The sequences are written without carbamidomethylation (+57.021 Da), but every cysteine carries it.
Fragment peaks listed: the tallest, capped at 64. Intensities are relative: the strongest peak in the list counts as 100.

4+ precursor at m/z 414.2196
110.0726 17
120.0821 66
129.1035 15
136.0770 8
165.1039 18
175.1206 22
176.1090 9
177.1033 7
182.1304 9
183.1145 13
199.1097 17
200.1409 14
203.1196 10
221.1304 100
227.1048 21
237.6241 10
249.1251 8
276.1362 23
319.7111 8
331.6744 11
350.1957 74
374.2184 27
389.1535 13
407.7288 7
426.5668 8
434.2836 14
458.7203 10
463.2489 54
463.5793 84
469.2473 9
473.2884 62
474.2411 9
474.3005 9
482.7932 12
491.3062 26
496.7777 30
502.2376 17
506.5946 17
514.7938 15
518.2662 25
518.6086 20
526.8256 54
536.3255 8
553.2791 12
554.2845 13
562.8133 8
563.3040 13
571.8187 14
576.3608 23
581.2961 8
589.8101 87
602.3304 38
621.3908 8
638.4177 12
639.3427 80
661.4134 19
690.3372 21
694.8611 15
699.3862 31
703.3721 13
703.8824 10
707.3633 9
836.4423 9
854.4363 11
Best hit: TFQVADRHPEVAQR
Conf.: 99%
Other contenders: none in contention
PTMs: none
Calculated mass: 1652.8383 Da
Error: +6.6 ppm
Precursor neutral mass: 1652.849 Da
Fragment ions: 110.0726 [immonium H]; 120.0821 [immonium F]; 175.1206 [y1]; 199.1097 [PE-28 internal]; 221.1304 [a2]; 227.1048 [PE internal]; 249.1251 [b2]; 276.1362 [FQ internal]; 350.1957 [y6^2+]; 374.2184 [y3]; 426.5668 [y11^3+]; 469.2473 [y12^3+]; 473.2884 [y4]; 496.7777 [y8^2+]; 554.2845 [y9^2+]; 581.2961 [y10-17^2+]; 589.8101 [y10^2+]; 602.3304 [y5]; 639.3427 [y11^2+]; 694.8611 [y12-17^2+]; 699.3862 [y6]; 703.3721 [y12^2+]; 836.4423 [y7]

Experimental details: Source organism: Homo sapiens. Fragmentation was done with HCD.